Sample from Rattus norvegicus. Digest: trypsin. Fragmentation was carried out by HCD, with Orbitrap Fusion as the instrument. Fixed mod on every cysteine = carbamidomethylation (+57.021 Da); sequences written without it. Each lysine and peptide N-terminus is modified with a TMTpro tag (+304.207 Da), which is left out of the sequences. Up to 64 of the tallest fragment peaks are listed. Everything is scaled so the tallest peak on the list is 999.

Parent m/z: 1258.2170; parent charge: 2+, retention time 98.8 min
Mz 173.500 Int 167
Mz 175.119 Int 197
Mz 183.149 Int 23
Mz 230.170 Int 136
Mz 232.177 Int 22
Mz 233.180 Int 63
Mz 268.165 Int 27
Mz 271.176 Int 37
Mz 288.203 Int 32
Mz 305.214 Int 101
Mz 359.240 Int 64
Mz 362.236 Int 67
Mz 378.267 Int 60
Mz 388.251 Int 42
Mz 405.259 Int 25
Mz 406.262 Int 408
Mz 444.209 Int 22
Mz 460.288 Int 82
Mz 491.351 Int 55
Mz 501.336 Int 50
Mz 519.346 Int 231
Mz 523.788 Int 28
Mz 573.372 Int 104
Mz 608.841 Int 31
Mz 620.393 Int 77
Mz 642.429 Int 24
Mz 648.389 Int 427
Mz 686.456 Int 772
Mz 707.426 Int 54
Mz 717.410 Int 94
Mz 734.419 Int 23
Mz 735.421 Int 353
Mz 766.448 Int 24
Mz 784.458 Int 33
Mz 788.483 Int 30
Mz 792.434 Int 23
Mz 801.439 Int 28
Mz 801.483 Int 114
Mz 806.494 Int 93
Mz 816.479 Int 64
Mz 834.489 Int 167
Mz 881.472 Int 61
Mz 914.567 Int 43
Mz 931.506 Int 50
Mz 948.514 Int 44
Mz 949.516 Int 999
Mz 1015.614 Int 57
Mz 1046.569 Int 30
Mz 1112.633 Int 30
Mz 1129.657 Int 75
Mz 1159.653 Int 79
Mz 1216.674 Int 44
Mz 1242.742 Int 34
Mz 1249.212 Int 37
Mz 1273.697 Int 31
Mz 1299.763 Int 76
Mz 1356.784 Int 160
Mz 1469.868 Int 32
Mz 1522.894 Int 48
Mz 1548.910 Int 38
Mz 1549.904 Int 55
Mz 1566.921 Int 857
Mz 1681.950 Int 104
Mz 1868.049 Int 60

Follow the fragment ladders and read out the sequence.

Neutral mass 2514.419 Da (precursor m/z 1258.2170, 2+).

y ions in order from the C-terminus, measured from water plus a proton (19.018):
y1 175.119: +156.101 = R
y2 288.203: +113.084 = L/I
y3 359.240: +71.037 = A
y4 460.288: +101.048 = T
y5 573.372: +113.084 = L/I
y6 686.456: +113.084 = L/I
y7 801.483: +115.027 = D
y8 914.567: +113.084 = L/I
y9 1015.614: +101.047 = T
y10 1129.657: +114.043 = N
y11 1242.742: +113.085 = L/I
y12 1299.763: +57.021 = G
y13 1356.784: +57.021 = G
y14 1469.868: +113.084 = L/I
y15 1566.921: +97.053 = P
y16 1681.950: +115.029 = D
y? 1868.049: +186.099 = a gap that fits W, or S + V (order open)
What is left from the last y ion to MH+: 647.38 = a gap that this step does not resolve

Here is the b series, read from the N-terminus and starting from a proton (1.007):
b1 406.262: +405.255 = T with the terminal +304.21
b2 519.346: +113.084 = L/I
b3 648.389: +129.043 = E
b4 735.421: +87.032 = S
b5 834.489: +99.068 = V
b6 949.516: +115.027 = D
b7 1046.569: +97.053 = P
b8 1159.653: +113.084 = L/I
b9 1216.674: +57.021 = G
b10 1273.697: +57.023 = G

TLESVDPLGGLNTIDILTAIR is the matched peptide, and its calculated mass is 2514.423 Da. Caveat: nothing in these steps tells L from I.

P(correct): 0.99
Peak annotations: y1 at 175.119, y2 at 288.203, y3 at 359.240, y4 at 460.288, y5 at 573.372, y6 at 686.456, y7 at 801.483, y8 at 914.567, y9 at 1015.614, y10 at 1129.657, y11 at 1242.742, y12 at 1299.763, y13 at 1356.784, y14 at 1469.868, y15 at 1566.921, y16 at 1681.950, y18 at 1868.049, b1 at 406.262, b2 at 519.346, b3 at 648.389, b4 at 735.421, b5 at 834.489, b6 at 949.516, b7 at 1046.569, b8 at 1159.653, b9 at 1216.674, b10 at 1273.697, y2-NH3 at 271.176, y7-NH3 at 784.458, y10-NH3 at 1112.633, y15-H2O at 1548.910, y15-NH3 at 1549.904, b2-H2O at 501.336, b4-H2O at 717.410, b5-H2O at 816.479, b6-H2O at 931.506, a1 at 378.267, a2 at 491.351, a3 at 620.393, a4 at 707.426, a5 at 806.494, precursor-H2O 2+ at 1249.212, internal PLG at 268.165, internal NTID at 444.209, whole tag at 305.214